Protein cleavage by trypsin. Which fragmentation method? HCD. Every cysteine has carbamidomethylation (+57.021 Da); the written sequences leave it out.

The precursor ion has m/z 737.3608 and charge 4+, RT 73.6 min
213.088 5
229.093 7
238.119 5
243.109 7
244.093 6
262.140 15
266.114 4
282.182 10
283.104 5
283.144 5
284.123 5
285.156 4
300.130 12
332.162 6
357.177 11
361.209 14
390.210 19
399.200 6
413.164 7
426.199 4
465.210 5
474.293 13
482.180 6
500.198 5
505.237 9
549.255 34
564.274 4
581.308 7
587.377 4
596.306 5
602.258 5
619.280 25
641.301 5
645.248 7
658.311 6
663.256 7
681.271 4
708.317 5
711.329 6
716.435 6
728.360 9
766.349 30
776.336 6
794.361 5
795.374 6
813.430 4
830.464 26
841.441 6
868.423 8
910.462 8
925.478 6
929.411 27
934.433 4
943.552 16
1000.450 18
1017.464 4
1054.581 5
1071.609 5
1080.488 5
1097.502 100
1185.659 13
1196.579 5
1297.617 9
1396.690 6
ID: ETAESYLGTTVNNAVVTVPAYFNDSQR 90%
Explained intensity: 54% | Cleavages seen: 12 of 26 | Measured neutral mass: 2945.414 Da | Order not fixed by the main ion series: E1-Y6, G8-V15, S25-R27
Assignments: 390.210 [y3], 505.237 [y4], 619.280 [y5], 766.349 [y6], 929.411 [y7], 465.210 [y7++], 1000.450 [y8], 1097.502 [y9], 549.255 [y9++], 1196.579 [y10], 1297.617 [y11], 1396.690 [y12], 681.271 [b6], 794.361 [b7], 602.258 [y5-NH3], 213.088 [b2-H2O], 284.123 [b3-H2O], 413.164 [b4-H2O], 500.198 [b5-H2O], 229.093 [int. NN], 285.156 [int. NAV], 300.130 [int. NNA], 332.162 [int. PAY], 399.200 [int. VNNA]
Probably co-isolated: SIGNAGLDISVNQLNEIIVDK [z=3] - 262.140 [y2], 361.209 [y3], 474.293 [y4], 587.377 [y5], 728.360 [b8], 830.464 [y7], 841.441 [b9], 943.552 [y8], 1071.609 [y9]